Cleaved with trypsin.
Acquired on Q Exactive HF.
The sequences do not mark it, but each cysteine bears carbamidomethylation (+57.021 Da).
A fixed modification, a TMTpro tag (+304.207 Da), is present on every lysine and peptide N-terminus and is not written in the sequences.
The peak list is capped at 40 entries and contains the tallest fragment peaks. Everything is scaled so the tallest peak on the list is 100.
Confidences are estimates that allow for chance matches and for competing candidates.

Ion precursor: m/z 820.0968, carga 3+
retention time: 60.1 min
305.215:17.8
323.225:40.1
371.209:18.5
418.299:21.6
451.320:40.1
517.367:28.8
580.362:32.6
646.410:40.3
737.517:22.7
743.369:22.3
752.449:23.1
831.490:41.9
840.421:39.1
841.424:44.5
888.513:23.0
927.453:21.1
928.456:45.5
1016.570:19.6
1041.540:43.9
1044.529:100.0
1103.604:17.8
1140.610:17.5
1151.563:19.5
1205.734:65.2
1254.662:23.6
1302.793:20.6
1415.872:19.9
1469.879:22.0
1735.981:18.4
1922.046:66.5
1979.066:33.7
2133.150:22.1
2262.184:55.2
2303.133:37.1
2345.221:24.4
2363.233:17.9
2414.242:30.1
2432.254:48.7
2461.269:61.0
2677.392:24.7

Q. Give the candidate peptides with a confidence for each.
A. IVEGQGQSSEVISPPEEVNR 99%

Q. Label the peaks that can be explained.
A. whole tag at 305.215 | b1+ at 418.299 | b2+ at 517.367 | b3+ at 646.410 | y6+ at 743.369 | b5+ at 831.490 | y7+ at 840.421 | b6+ at 888.513 | y8+ at 927.453 | b7+ at 1016.570 | b8+ at 1103.604

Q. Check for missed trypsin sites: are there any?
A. None were missed.

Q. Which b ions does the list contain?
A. b1, b2, b3, b5, b6, b7 and b8.

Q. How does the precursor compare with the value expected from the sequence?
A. By calculation the m/z is 820.0963, which means an error of +0.6 ppm.

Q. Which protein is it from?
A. Kinesin-like protein KIF1B (Kif1b, O88658), residues 1063 to 1082 (shared; other genes: 1).